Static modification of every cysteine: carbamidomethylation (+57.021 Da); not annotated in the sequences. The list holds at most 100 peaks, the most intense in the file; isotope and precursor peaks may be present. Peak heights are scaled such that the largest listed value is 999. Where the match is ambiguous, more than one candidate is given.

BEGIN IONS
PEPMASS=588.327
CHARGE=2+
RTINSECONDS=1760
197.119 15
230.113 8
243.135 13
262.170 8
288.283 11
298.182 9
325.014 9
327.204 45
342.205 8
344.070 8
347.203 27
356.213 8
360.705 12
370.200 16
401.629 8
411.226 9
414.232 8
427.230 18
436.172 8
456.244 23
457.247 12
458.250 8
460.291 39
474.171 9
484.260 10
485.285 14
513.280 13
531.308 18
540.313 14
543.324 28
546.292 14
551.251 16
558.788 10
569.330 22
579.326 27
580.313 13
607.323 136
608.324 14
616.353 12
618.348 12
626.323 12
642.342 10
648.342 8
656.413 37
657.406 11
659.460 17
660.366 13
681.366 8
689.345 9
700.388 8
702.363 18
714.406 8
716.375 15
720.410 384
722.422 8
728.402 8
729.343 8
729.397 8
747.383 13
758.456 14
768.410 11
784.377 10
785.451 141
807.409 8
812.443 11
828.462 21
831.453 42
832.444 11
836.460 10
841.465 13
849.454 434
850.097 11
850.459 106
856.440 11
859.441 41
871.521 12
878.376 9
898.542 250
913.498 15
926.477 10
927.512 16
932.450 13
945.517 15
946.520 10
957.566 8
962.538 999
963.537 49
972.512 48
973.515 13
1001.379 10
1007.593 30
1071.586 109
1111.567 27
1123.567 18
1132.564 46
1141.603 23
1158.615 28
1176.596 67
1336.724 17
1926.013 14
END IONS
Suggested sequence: NVLELM(+15.99)LATR, 99%
PTMs: oxidation on M6 | Intensity explained: 71% | Bond coverage: 7 of 9 | Precursor neutral mass: 1174.639 Da
Peak assignments: 243.135 = internal-LE, 327.204 = b(3), 342.205 = internal-VLE, 347.203 = y(3), 360.705 = y(6)(2+), 456.244 = b(4), 457.247 = b(4)+i, 460.291 = y(4), 531.308 = y(9)(2+), 543.324 = y(5)-64, 569.330 = b(5), 579.326 = prec-18(2+), 607.323 = y(5), 608.324 = y(5)+i, 656.413 = y(6)-64, 716.375 = b(6), 720.410 = y(6), 785.451 = y(7)-64, 831.453 = y(7)-18, 849.454 = y(7), 850.459 = y(7)+i, 898.542 = y(8)-64, 945.517 = y(8)-17, 946.520 = y(8)-17+i, 962.538 = y(8), 963.537 = y(8)+i

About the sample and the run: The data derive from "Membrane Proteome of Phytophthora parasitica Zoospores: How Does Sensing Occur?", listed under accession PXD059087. The origin of the sample is Phytophthora nicotianae. Experimental condition: material: zoospore flagella membrane fraction; time: zoospore stage; medium: V8 liquid medium, then 2% water agar for 7 days, zoospores released in water; extract: membrane-enriched (Mem-PER), SDS-PAGE gel band in-gel tryptic digest. The proteins were cleaved with trypsin. Spectra from timsTOF Pro.